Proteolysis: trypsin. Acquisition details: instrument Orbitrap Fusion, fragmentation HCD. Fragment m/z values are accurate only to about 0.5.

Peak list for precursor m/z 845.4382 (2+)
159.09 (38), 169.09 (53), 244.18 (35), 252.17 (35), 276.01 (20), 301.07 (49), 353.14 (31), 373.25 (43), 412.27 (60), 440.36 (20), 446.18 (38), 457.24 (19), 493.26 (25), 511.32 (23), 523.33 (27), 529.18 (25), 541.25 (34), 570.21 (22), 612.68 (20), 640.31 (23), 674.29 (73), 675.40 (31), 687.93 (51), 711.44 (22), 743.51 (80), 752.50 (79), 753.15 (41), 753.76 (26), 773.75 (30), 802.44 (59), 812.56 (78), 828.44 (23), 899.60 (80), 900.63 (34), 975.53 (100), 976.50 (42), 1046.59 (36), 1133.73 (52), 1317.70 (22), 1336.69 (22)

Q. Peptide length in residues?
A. A total of 17 residues.

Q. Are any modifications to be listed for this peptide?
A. The answer is no.

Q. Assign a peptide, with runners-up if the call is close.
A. SVPATTSAYTAVEPAPK 99%

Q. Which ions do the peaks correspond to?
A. a2 159.09, b2-H2O 169.09, y2 244.18, y4 412.27, y5-H2O 523.33, a6 529.18, y5 541.25, y6 640.31, y7 711.44, y15++ 752.50, y8 812.56, y9 975.53, y9 iso1 976.50, y10 1046.59, y11 1133.73, y13-H2O 1317.70

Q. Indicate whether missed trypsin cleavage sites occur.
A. None.

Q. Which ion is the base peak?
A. It is y9 at m/z 975.53: the last 9 residues (YTAVEPAPK), charge 1+.

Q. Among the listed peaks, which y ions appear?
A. y2, y4, y5, y6, y7, y8, y9, y10, y11 and y15.